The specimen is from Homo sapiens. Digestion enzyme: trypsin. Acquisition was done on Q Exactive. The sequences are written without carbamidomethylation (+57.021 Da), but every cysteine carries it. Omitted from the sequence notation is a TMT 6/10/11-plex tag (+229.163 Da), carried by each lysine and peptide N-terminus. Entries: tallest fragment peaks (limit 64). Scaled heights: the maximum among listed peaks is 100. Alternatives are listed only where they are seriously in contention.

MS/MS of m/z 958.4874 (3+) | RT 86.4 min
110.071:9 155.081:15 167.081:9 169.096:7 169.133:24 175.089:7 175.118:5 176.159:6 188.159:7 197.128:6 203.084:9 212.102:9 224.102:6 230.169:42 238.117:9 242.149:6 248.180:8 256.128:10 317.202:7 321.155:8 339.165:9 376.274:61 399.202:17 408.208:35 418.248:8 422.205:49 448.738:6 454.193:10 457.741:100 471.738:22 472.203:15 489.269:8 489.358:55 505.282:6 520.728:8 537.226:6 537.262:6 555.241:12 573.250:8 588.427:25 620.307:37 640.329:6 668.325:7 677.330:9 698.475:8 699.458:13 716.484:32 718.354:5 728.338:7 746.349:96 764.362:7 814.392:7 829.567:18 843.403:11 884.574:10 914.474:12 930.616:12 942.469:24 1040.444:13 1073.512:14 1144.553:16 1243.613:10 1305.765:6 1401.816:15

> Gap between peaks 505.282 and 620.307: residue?
The gap amounts to 115.025; the matching residue is aspartate (D) at residue mass 115.027.

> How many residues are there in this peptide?
23 residues long.

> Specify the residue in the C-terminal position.
Lysine (K).

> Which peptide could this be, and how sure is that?
1. STSDGS(+79.97)PVMAVMPGTTDTIQVLK - high

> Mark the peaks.
376.274 is y1; 489.358 is y2; 588.427 is y3; 716.484 is y4; 829.567 is y5; 930.616 is y6; 1401.816 is y11; 317.202 is b1; 418.248 is b2; 505.282 is b3; 620.307 is b4; 677.330 is b5; 1040.444 is b8; 698.475 is y4-H2O; 699.458 is y4-NH3; 746.349 is b6-H3PO4; 843.403 is b7-H3PO4; 942.469 is b8-H3PO4; 1073.512 is b9-H3PO4; 1144.553 is b10-H3PO4; 1243.613 is b11-H3PO4; 155.081 is internal-PG; 169.133 is internal-PV-CO; 175.089 is internal-MA-CO; 197.128 is internal-PV; 203.084 is internal-MA; 238.117 is internal-PGT-H2O; 242.149 is internal-IQ; 256.128 is internal-PGT; 399.202 is internal-PVMA; 472.203 is internal-PGTTD; 573.250 is internal-PGTTDT; 230.169 is intact tag

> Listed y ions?
y1, y2, y3, y4, y5, y6 and y11.

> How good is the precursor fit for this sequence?
Against the calculated m/z of 958.4862, the error is +1.2 ppm.

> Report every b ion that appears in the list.
b1, b2, b3, b4, b5 and b8.

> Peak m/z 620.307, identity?
Ion: b4. m/z: 620.307. Corresponds to the first 4 residues (STSD), charge 1+.